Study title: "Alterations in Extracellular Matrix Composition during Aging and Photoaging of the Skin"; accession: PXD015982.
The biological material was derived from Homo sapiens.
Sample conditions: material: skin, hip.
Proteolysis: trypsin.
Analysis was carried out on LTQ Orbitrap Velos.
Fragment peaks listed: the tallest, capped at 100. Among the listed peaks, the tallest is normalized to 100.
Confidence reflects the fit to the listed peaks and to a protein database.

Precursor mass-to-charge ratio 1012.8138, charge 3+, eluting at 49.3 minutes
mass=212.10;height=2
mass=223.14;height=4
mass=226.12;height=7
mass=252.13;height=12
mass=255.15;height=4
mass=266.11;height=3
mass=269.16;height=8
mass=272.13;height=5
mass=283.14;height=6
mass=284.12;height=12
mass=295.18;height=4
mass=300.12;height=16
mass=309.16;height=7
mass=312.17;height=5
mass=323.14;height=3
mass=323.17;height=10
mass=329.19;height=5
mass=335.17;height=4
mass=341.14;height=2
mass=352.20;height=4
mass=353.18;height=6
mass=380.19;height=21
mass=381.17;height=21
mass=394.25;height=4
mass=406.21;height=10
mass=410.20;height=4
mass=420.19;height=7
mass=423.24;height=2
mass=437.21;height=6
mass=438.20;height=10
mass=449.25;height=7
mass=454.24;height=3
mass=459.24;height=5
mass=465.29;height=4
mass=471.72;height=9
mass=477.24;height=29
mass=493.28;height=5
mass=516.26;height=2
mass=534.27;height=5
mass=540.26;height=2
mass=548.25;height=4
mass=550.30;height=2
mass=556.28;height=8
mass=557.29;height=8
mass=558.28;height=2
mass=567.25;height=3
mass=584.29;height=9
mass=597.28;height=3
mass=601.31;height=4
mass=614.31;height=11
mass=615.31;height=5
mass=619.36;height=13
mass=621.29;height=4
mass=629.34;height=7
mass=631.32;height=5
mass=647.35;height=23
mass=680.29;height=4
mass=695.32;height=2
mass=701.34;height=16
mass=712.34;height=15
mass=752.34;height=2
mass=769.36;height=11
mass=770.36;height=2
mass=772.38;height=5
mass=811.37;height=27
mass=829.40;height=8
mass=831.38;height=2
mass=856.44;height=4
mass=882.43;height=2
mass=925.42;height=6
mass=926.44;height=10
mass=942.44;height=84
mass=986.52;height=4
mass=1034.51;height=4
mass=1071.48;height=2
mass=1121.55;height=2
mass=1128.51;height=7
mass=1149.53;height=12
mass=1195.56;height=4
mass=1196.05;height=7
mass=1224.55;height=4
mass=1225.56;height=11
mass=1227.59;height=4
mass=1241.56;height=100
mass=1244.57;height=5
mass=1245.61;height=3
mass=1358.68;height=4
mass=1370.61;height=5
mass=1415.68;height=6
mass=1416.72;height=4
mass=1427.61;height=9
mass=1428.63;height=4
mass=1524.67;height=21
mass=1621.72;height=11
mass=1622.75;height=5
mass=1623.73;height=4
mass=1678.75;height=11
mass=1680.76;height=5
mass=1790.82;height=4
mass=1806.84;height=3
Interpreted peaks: 329.19 -> y3 +GPR, 557.29 -> y5 +PM, 614.31 -> y6 +G, 701.34 -> y7 +S, 772.38 -> y8 +A, 829.40 -> y9 +G, 942.44 -> y10 +P[Oxidation], 471.72 -> y10²⁺, 1071.48 -> y11 +E, 1128.51 -> y12 +G, 1241.56 -> y13 +P[Oxidation], 621.29 -> y13²⁺, 1370.61 -> y14 +E, 1427.61 -> y15 +G, 1524.67 -> y16 +P, 1621.72 -> y17 +P, 811.37 -> y17²⁺, 1678.75 -> y18 +G, 1806.84 -> y19 +Q, 1195.56 -> y25²⁺, 647.35 -> b8, 1358.68 -> b15, 1415.68 -> b16 +G, 255.15 -> y2-NH3, 312.17 -> y3-NH3, 540.26 -> y5-NH3, 597.28 -> y6-NH3, 925.42 -> y10-NH3, 1224.55 -> y13-NH3, 831.38 -> y18-NH3²⁺, 629.34 -> b8-H2O, 619.36 -> a8, 226.12 -> int PQ, 252.13 -> int PGP, 266.11 -> int PGE-H2O, 283.14 -> int GPQ, 284.12 -> int PGE, 300.12 -> int GEP[Oxidation], 309.16 -> int GPPG, 323.17 -> int PPGA, 380.19 -> int PGPQ, 381.17 -> int PPGE, 406.21 -> int PGPPG, 437.21 -> int PGPQG, 477.24 -> int PGPPGA, 584.29 -> int PGPQGF
Candidate: GLPGPPGAPGPQGFQGPPGEP[Oxidation]GEP[Oxidation]GASGPMGPR, probability 90%
Modifications: oxidation on P21 and oxidation on P24
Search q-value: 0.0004
Source protein: Collagen alpha-1(I) chain (COL1A1, P02452)